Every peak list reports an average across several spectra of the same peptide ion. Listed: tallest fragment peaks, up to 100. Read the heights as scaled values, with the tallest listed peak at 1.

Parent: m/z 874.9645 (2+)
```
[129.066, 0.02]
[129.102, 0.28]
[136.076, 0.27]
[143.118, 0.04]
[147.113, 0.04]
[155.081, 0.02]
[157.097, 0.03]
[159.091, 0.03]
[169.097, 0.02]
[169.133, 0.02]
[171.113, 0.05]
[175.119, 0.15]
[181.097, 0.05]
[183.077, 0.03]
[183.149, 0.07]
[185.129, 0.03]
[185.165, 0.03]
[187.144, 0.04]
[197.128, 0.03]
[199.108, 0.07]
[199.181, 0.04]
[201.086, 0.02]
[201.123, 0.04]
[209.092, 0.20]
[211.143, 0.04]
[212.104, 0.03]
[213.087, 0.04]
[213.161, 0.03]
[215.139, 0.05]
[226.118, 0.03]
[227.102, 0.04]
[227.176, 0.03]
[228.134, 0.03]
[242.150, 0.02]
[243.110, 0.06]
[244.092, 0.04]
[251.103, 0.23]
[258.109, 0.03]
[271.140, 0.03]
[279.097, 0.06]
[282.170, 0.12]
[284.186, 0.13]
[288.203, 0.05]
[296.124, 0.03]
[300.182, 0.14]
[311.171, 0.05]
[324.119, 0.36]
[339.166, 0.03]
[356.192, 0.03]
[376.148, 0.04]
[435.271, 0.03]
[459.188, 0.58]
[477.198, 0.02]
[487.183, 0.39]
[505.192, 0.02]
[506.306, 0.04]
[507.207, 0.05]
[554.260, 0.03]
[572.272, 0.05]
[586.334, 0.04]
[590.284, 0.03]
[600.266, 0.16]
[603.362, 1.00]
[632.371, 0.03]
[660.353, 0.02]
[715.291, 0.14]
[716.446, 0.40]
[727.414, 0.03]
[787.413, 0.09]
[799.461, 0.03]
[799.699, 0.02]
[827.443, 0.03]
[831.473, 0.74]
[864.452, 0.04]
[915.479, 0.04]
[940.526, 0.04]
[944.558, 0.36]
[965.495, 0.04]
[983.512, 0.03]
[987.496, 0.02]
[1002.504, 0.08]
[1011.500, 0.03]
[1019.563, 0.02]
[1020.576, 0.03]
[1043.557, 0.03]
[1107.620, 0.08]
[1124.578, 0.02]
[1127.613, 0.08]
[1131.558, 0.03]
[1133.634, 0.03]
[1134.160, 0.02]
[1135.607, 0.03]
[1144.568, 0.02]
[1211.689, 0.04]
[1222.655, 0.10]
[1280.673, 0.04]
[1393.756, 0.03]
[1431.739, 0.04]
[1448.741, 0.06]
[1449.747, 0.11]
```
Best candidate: TAKEPDYLDIPAFLR
Certainty: very strong
Mods: none; Chemical formula: C81H125N19O24; Calculated mass: 1747.9145 Da; Share of listed intensity explained: 39%; Backbone bonds with an ion: 12 of 14; Protein's organism: Escherichia coli; Residues whose order the peaks leave open: T1-K3
Fragment annotation:
- imm Y, 136.076
- b2-H2O, 155.081
- y1, 175.119
- y2, 288.203
- PDY internal, 376.148
- y3, 435.271
- EPDY internal, 505.192
- y4, 506.306
- DYLD internal, 507.207
- y5-NH3, 586.334
- y5, 603.362
- y11(2+), 660.353
- y6, 716.446
- y7, 831.473
- y8, 944.558
- y9, 1107.620
- y10, 1222.655
- y12, 1448.741

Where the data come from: Sample: Escherichia coli. Peptides were fragmented with HCD.